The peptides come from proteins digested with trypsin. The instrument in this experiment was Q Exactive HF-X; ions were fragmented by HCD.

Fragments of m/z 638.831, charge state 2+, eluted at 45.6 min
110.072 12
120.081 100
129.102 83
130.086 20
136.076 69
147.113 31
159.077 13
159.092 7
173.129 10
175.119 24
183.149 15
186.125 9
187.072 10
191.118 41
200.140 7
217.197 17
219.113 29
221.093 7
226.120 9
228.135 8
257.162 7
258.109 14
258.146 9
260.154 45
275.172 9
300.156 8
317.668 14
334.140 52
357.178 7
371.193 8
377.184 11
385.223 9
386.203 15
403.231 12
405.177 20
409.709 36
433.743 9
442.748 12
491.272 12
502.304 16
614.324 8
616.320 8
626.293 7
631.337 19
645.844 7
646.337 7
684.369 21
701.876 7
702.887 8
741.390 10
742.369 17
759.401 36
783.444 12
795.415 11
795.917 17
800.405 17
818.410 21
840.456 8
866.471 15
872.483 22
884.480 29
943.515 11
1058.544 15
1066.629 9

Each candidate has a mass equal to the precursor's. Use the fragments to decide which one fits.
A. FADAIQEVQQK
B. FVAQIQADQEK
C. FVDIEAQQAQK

Selected: A, FADAIQEVQQK.

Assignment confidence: 99%
Annotation: 120.081 is Imm-F; 129.102 is y1-H2O; 130.086 is y1-NH3; 147.113 is y1; 159.077 is AD-CO internal; 187.072 is AD internal; 191.118 is a2; 200.140 is VQ-CO internal; 219.113 is b2; 228.135 is VQ internal; 257.162 is y2-H2O; 258.109 is QE internal; 258.146 is y2-NH3; 275.172 is y2; 300.156 is DAI internal; 334.140 is b3; 357.178 is QEV internal; 371.193 is y6-H2O++; 377.184 is a4; 385.223 is y3-H2O; 386.203 is y3-NH3; 403.231 is y3; 405.177 is b4; 502.304 is y4; 631.337 is y5; 741.390 is y6-H2O; 742.369 is y6-NH3; 759.401 is y6; 872.483 is y7; 943.515 is y8; 1058.544 is y9